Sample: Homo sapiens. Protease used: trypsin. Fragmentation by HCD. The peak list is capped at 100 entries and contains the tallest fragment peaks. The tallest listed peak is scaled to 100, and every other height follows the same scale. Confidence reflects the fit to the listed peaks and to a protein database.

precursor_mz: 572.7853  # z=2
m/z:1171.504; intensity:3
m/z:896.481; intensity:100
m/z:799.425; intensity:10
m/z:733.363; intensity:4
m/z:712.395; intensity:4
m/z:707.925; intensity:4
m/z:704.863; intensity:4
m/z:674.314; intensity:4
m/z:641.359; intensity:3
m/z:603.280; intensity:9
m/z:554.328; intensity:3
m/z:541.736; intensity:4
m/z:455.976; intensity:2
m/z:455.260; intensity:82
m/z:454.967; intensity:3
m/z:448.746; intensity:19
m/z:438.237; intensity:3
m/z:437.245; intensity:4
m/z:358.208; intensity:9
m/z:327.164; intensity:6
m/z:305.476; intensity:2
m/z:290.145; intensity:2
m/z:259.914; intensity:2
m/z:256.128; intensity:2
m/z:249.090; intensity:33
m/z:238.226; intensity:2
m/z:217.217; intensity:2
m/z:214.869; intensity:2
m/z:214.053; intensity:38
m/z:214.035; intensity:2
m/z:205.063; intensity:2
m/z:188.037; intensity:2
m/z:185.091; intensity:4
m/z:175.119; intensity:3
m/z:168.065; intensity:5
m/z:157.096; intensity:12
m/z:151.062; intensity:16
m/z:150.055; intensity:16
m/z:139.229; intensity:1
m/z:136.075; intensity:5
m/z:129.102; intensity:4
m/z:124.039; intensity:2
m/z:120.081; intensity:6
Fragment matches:
358.208  y3+
455.260  y4+
554.328  y5+
641.359  y6+
712.395  y7+
799.425  y8+
896.481  y9+
448.746  y9++
249.090  b2+
129.102  y1-H2O+
438.237  y4-NH3+
185.091  b2-CH4SO+
256.128  int PSA
Top candidate: TM(+15.99)PSASVPPNK (firm)
Elemental formula: C48H81N13O17S
Precursor mass error: -2.9 ppm
Bond coverage: 7 of 10
Protein: Multimerin-1 (MMRN1, Q13201)
Residues whose order the peaks leave open: T1-M2, P9-K11